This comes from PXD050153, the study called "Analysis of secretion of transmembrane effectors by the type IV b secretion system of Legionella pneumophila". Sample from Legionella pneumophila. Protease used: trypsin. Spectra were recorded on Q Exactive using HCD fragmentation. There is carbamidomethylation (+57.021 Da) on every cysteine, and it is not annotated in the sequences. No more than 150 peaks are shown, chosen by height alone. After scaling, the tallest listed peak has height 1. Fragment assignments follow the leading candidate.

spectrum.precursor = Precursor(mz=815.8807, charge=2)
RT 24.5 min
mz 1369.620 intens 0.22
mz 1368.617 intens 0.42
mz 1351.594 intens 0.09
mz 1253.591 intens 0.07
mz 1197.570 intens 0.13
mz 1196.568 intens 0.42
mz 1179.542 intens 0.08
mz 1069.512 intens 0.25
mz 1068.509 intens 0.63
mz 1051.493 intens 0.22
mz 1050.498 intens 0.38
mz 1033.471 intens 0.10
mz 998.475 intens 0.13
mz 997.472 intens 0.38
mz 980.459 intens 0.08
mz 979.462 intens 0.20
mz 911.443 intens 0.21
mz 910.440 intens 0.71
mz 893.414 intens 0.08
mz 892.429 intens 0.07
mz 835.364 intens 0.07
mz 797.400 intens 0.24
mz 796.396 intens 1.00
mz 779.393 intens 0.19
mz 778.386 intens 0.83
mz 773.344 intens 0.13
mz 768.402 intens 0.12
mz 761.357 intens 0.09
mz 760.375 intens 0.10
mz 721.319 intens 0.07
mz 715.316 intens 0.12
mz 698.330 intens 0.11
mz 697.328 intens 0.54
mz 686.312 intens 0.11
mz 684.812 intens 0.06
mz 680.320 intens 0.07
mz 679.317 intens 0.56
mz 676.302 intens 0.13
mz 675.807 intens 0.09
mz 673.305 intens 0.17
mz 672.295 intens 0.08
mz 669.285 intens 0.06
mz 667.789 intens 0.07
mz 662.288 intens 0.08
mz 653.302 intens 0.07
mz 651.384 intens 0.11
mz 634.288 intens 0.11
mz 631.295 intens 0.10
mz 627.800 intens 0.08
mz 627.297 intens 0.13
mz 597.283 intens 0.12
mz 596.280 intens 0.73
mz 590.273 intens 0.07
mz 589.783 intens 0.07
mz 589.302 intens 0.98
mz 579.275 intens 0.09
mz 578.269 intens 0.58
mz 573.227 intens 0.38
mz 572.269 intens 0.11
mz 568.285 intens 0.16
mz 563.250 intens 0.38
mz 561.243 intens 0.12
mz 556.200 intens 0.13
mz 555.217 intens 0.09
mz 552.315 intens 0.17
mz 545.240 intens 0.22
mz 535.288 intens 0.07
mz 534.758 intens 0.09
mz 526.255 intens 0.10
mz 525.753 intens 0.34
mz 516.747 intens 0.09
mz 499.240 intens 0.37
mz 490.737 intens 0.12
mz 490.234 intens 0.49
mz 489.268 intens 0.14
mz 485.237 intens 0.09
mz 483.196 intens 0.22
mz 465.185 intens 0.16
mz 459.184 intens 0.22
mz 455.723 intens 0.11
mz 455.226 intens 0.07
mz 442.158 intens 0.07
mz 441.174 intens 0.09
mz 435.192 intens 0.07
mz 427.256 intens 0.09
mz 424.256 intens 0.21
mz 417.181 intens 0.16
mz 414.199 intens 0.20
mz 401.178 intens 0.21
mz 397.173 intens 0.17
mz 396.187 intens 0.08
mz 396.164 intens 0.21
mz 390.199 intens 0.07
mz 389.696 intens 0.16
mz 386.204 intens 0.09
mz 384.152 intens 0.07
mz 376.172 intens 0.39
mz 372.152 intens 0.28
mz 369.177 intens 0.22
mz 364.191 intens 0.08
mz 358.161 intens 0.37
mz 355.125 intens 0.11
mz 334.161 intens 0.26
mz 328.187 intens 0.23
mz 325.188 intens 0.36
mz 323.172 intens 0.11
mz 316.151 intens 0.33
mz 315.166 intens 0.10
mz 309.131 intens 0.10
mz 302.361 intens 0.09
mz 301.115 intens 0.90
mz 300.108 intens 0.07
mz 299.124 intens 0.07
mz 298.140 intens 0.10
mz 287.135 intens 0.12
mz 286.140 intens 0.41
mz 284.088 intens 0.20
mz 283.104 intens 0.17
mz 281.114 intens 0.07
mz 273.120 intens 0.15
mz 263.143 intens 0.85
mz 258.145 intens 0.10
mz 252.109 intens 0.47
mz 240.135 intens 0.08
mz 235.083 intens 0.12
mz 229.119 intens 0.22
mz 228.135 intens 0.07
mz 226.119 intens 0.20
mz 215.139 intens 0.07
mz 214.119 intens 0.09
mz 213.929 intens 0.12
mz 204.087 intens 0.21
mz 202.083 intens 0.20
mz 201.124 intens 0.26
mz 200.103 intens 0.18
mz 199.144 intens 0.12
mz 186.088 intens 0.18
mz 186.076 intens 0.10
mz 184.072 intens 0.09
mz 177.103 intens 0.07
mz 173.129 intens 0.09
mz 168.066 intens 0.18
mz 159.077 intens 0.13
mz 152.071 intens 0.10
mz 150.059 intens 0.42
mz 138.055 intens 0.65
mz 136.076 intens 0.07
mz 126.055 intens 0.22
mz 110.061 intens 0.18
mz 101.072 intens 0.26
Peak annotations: 101.072 imm. Q, 150.059 y1, 159.077 internal SA, 173.129 internal SI-CO, 184.072 internal NS-H2O, 186.088 internal QG, 200.103 internal AQ, 201.124 internal SI, 202.083 internal NS, 214.119 internal VN, 215.139 internal IT, 229.119 internal DL, 235.083 b2-NH3, 252.109 b2, 263.143 y2, 273.120 internal NSA, 286.140 internal GDL, 287.135 internal SAQ, 301.115 internal QGD, 309.131 b3, 315.166 internal TVN, 372.152 internal AQGD, 389.696 b8-H2O²⁺, 390.199 b8-H2O²⁺+i, 396.164 b4, 401.178 internal NSAQ, 414.199 internal QGDL, 417.181 y4-H2O, 435.192 y4, 455.723 b9²⁺, 465.185 b5-H2O, 483.196 b5, 490.234 b10-H2O²⁺, 490.737 b10-H2O²⁺+i, 499.240 b10²⁺, 525.753 b11-H2O²⁺, 526.255 b11-H2O²⁺+i, 534.758 b11²⁺, 545.240 y5-H2O, 563.250 y5, 568.285 a6, 578.269 b6-H2O, 579.275 b6-H2O+i, 589.783 b12-H2O²⁺, 590.273 b12-NH3²⁺, 596.280 b6, 597.283 b6+i, 627.297 b13²⁺, 627.800 b13²⁺+i, 634.288 y6, 675.807 b14-H2O²⁺, 676.302 b14-NH3²⁺, 679.317 b7-H2O, 680.320 b7-H2O+i, 684.812 b14²⁺, 697.328 b7, 698.330 b7+i, 721.319 y7, 768.402 a8, 778.386 b8-H2O, 779.393 b8-H2O+i, 796.396 b8, 797.400 b8+i, 835.364 y8, 892.429 b9-H2O, 893.414 b9-NH3, 910.440 b9, 911.443 b9+i, 979.462 b10-H2O, 980.459 b10-H2O+i, 997.472 b10, 998.475 b10+i, 1050.498 b11-H2O, 1051.493 b11-H2O+i, 1068.509 b11, 1069.512 b11+i, 1179.542 b12-NH3, 1196.568 b12, 1197.570 b12+i, 1253.591 b13, 1351.594 b14-NH3, 1368.617 b14, 1369.620 b14+i
Call: NHGSSITVNSAQGDLM
Match probability: 99%
Elemental formula: C65H107N21O26S
Mass error: +3.2 ppm
Bond coverage: 14 of 15
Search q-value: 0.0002
Measured neutral mass: 1629.747 Da
Cleavage: one end was not made by the enzyme
Residues whose order the peaks leave open: N1-H2